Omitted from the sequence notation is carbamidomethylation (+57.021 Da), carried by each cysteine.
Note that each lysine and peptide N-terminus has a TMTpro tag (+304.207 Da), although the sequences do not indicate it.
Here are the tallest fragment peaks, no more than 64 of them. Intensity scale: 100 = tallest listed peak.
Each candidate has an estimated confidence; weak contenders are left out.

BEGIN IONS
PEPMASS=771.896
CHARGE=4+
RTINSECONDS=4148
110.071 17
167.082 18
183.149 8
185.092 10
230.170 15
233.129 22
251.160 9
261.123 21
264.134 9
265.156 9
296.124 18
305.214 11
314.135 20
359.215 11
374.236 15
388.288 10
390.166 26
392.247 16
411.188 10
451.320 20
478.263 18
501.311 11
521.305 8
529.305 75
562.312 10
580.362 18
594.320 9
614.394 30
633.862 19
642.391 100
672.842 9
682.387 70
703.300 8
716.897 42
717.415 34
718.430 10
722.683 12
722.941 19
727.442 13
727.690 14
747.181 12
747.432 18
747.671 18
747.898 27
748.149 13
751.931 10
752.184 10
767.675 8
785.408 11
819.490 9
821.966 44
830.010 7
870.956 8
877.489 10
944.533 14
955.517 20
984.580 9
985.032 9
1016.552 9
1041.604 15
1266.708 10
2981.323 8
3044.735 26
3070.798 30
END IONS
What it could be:
1. SHIPSEPYEPIS(+79.97)PPQGPAVHEK (prob. 99%)
Modifications: phosphorylation on S12
Molecular formula: C124[13C]14H213N30[15N]4O43P
Theoretical neutral mass: 3083.5614 Da
Explained intensity: 66%
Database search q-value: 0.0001
Protein's organism: Mus musculus
Observed mass: 3083.555 Da
Fragment ions:
451.320  y1
580.362  y2
717.415  y3
359.215  y3++
984.580  y6
1041.604  y7
521.305  y7++
1266.708  y9
633.862  y9++
682.387  y10++
870.956  y13++
392.247  b1
529.305  b2
265.156  b2++
642.391  b3
955.517  b6
478.263  b6++
672.842  b9++
716.897  y11-H3PO4++
821.966  y13-H3PO4++
1016.552  y16-H3PO4++
501.311  a2
614.394  a3
167.082  int PS-H2O
185.092  int PS
233.129  int PY-CO
261.123  int PY
296.124  int PSE-H2O
314.135  int PSE
390.166  int EPY
411.188  int PSEP
110.071  imm H
305.214  cleaved tag

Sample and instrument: Species of origin: Mus musculus. The protein sample was treated with trypsin for digestion. Instrument used: Orbitrap Fusion. Fragmentation used: HCD.